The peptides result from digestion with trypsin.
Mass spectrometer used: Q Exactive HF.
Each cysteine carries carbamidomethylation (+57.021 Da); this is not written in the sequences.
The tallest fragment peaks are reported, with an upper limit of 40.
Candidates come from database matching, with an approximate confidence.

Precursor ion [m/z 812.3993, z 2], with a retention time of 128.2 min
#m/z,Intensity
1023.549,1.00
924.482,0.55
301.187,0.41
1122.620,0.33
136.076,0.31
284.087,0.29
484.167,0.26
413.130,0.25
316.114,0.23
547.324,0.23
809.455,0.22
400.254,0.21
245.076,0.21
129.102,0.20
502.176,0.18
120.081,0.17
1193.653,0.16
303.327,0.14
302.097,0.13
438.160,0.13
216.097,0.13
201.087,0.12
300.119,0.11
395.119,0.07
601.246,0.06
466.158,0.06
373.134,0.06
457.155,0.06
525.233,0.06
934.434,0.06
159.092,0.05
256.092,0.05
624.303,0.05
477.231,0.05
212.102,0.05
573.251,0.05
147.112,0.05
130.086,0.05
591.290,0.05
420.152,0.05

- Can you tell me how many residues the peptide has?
  It contains 15 residues.

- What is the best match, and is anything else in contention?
  EGDEAVVDYVFVGPK 0.99

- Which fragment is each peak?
  1023.549 y9; 924.482 y8; 301.187 y3; 1122.620 y10; 136.076 Y immonium; 284.087 b3-H2O; 484.167 b5-H2O; 413.130 b4-H2O; 316.114 int DEA; 547.324 y5; 809.455 y7; 400.254 y4; 245.076 int DE; 129.102 y1-H2O; 502.176 b5; 120.081 F immonium; 1193.653 y11; 302.097 b3; 201.087 int EA; 601.246 b6; 373.134 int GDEA; 525.233 int DYVF; 477.231 int VVDY; 573.251 a6; 147.112 y1; 130.086 y1-NH3

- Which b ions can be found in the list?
  b3, b5 and b6.

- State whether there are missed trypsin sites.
  No missed cleavages.